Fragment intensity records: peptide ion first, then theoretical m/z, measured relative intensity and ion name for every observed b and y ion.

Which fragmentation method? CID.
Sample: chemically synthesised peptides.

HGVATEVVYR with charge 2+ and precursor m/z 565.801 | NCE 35
175.119 | 30 y1+;
195.088 | 340 b2+;
294.156 | 250 b3+;
338.182 | 50 y2+;
365.193 | 130 b4+;
437.251 | 70 y3+;
466.241 | 50 b5+;
536.319 | 160 y4+;
595.283 | 80 b6+;
665.362 | 130 y5+;
694.352 | 60 b7+;
766.409 | 330 y6+;
793.420 | 80 b8+;
837.446 | 1000 y7+;
936.515 | 580 y8+;
956.484 | 60 b9+;
993.536 | 760 y9+

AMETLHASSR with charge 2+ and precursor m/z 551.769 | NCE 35
175.119 | 145 y1+;
203.085 | 97 b2+;
262.151 | 48 y2+;
279.143 | 81 y5++;
332.127 | 113 b3+;
335.685 | 32 y6++;
342.163 | 48 b6++;
349.183 | 306 y3+;
377.681 | 32 b7++;
386.209 | 161 y7++;
420.220 | 1000 y4+;
421.197 | 145 b8++;
433.175 | 581 b4+;
450.730 | 629 y8++;
464.713 | 32 b9++;
516.251 | 306 y9++;
546.259 | 32 b5+;
557.279 | 484 y5+;
670.363 | 306 y6+;
683.318 | 468 b6+;
754.355 | 194 b7+;
771.411 | 436 y7+;
841.387 | 97 b8+;
900.453 | 355 y8+;
928.419 | 65 b9+

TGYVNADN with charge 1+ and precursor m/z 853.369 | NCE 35
248.088 | 30 y2+;
319.125 | 20 y3+;
322.140 | 20 b3+;
421.208 | 90 b4+;
433.168 | 170 y4+;
532.236 | 70 y5+;
535.251 | 70 b5+;
606.288 | 380 b6+;
695.299 | 190 y6+;
721.315 | 1000 b7+;
752.321 | 10 y7+

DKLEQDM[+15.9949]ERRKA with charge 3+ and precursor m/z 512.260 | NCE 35
244.129 | 97 b2+;
265.680 | 65 y4++;
357.213 | 97 b3+;
374.251 | 32 y3+;
403.719 | 242 y6++;
438.692 | 65 b7++;
461.232 | 81 y7++;
486.256 | 177 b4+;
503.213 | 887 b8++;
525.261 | 177 y8++;
530.352 | 32 y4+;
581.264 | 145 b9++;
589.783 | 484 y9++;
614.314 | 258 b5+;
646.325 | 1000 y10++;
659.395 | 16 y5+;
710.372 | 48 y11++;
723.362 | 113 b11++;
729.341 | 81 b6+

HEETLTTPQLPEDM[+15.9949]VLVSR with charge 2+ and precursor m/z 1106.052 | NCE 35
361.219 | 10 y3+;
396.151 | 30 b3+;
474.303 | 30 y4+;
497.199 | 40 b4+;
573.372 | 10 y5+;
610.283 | 130 b5+;
711.331 | 90 b6+;
720.407 | 100 y6+;
750.890 | 20 y13++;
812.378 | 340 b7+;
835.434 | 40 y7+;
964.477 | 10 y8+;
975.480 | 10 b17++;
1037.490 | 80 b9+;
1061.530 | 430 y9+;
1150.574 | 250 b10+;
1174.614 | 80 y10+;
1302.672 | 20 y11+;
1376.669 | 30 b12+;
1399.725 | 1000 y12+;
1491.696 | 80 b13+;
1500.773 | 170 y13+;
1601.820 | 180 y14+;
1714.904 | 40 y15+;
1737.800 | 20 b15+;
1815.952 | 30 y16+;
1850.884 | 20 b16+;
1944.995 | 30 y17+;
1949.953 | 30 b17+

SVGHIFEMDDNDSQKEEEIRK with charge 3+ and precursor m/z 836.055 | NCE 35
381.188 | 100 b4+;
416.298 | 60 y3+;
466.264 | 90 y7++;
494.272 | 150 b5+;
530.293 | 20 y8++;
545.341 | 40 y4+;
566.242 | 80 b10++;
573.809 | 130 y9++;
623.264 | 40 b11++;
631.323 | 30 y10++;
641.341 | 70 b6+;
674.383 | 70 y5+;
680.777 | 40 b12++;
688.344 | 170 y11++;
724.293 | 20 b13++;
745.858 | 210 y12++;
770.383 | 100 b7+;
788.323 | 30 b14++;
803.426 | 230 y6+;
868.891 | 160 y14++;
901.424 | 30 b8+;
916.891 | 40 b16++;
931.521 | 70 y7+;
933.413 | 200 y15++;
981.413 | 50 b17++;
1006.947 | 1000 y16++;
1016.451 | 70 b9+;
1045.934 | 100 b18++;
1059.579 | 30 y8+;
1063.489 | 580 y17++;
1102.476 | 20 b19++;
1131.478 | 70 b10+;
1132.018 | 60 y18++;
1146.611 | 60 y9+;
1160.529 | 190 y19++;
1180.527 | 20 b20++;
1245.521 | 20 b11+;
1360.547 | 50 b12+;
1375.681 | 20 y11+;
1575.638 | 10 b14+

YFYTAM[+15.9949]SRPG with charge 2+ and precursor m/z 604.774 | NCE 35
311.139 | 460 b2+;
329.193 | 110 y3+;
416.225 | 220 y4+;
449.708 | 370 y8++;
474.202 | 260 b3+;
518.732 | 40 b8++;
523.242 | 100 y9++;
563.261 | 290 y5+;
567.258 | 20 b9++;
575.250 | 100 b4+;
634.298 | 280 y6+;
646.287 | 60 b5+;
735.345 | 510 y7+;
793.323 | 100 b6+;
880.355 | 70 b7+;
898.409 | 1000 y8+;
1036.456 | 10 b8+